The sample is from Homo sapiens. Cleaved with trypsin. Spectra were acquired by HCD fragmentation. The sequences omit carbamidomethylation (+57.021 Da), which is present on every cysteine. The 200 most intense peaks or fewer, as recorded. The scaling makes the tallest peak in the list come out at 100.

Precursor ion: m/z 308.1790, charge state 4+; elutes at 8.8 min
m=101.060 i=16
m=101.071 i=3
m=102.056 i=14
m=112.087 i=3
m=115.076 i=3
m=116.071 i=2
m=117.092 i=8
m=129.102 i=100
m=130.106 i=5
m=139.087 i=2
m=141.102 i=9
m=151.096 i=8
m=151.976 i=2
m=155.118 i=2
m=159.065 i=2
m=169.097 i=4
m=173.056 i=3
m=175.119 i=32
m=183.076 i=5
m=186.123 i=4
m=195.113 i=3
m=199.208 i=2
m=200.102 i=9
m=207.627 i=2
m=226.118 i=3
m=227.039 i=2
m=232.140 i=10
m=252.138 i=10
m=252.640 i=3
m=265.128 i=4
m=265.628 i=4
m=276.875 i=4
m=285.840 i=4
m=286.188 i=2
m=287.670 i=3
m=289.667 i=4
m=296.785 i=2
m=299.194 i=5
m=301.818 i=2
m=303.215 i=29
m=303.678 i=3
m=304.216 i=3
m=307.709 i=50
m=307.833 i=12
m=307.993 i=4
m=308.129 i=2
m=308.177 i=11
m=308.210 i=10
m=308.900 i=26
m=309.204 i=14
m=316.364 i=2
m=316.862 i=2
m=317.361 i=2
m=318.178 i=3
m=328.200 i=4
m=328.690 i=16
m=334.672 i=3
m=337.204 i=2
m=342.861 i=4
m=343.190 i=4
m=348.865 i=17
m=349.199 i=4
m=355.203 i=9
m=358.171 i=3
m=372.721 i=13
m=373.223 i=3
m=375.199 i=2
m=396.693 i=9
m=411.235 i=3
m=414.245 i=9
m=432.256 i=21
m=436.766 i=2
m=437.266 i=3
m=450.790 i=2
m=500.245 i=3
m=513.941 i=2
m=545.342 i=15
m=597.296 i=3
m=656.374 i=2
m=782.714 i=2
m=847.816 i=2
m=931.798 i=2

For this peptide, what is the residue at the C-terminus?
Arginine, i.e. R.

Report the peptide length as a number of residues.
Residues: 11.

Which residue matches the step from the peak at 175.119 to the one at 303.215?
Observed 128.096, residue mass 128.095, matched to lysine (K).

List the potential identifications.
#1 GKGDKAQIEKR - high, 98%

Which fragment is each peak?
175.119 y1+, 303.215 y2+, 432.256 y3+, 545.342 y4+, 337.204 y5++, 372.721 y6++, 436.766 y7++, 348.865 y9+++, 186.123 b2+, 358.171 b4+, 343.190 b7++, 286.188 y2-NH3+, 414.245 y3-H2O+, 207.627 y3-H2O++, 656.374 y5-NH3+, 328.200 y5-H2O++, 328.690 y5-NH3++, 169.097 b2-NH3+, 226.118 b3-NH3+, 334.672 b7-NH3++, 303.678 p-H2O++++, 308.177 p++++, 101.071 immonium Q, 102.056 immonium E, 112.087 immonium R-NH3, 304.216 y2+ 13C, 349.199 y9+++ 13C, 373.223 y6++ 13C, 437.266 y7++ 13C